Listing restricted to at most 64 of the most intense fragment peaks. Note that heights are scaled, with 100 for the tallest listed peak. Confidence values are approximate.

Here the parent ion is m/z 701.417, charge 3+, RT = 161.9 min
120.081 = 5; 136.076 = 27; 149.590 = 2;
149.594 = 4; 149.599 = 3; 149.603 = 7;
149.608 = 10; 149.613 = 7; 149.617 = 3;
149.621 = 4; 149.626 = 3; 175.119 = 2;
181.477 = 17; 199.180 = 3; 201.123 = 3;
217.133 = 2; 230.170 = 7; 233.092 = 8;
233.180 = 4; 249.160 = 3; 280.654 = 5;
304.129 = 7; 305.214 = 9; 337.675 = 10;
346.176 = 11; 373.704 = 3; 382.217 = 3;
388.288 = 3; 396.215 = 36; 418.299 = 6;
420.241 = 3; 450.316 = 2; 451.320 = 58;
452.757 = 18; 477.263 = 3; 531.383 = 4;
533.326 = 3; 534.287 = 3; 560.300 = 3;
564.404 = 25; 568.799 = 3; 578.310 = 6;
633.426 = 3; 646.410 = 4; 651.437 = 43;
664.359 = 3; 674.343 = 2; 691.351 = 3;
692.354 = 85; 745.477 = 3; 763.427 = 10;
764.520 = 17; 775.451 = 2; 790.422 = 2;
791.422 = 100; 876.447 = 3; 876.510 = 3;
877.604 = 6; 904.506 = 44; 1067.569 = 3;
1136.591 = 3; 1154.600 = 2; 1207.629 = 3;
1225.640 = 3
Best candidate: (tmtpro)-DGTNVLYSALISLK(tmtpro) 99%
Molecular formula: C83[13C]14H162N18[15N]4O28
Intensity explained: 67%
Neutral mass: 2101.229 Da
Stretches of unproven order: none
Identified fragments: Imm-Y at 136.076, internal-IS at 201.123, intact tag at 305.214, b1 at 420.241, y1 at 451.320, b2 at 477.263, b3-H2O at 560.300, y2 at 564.404, b3 at 578.310, y3-H2O at 633.426, y3 at 651.437, a4 at 664.359, b4-H2O at 674.343, b4 at 692.354, a5 at 763.427, y4 at 764.520, b5 at 791.422, a6 at 876.510, y5 at 877.604, b6 at 904.506, b7 at 1067.569, b8-H2O at 1136.591, b8 at 1154.600, b9-H2O at 1207.629, b9 at 1225.640

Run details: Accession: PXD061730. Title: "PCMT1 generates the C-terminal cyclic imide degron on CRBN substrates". Species listed for the study: Homo sapiens and Mus musculus. Experimental condition: run type: fraction series; material: hippocampus; tmt channels: wild type and Crbn knockout mice (4 each); fraction: 10. Proteins were digested with trypsin. MS/MS on Orbitrap Eclipse, fragmentation by HCD.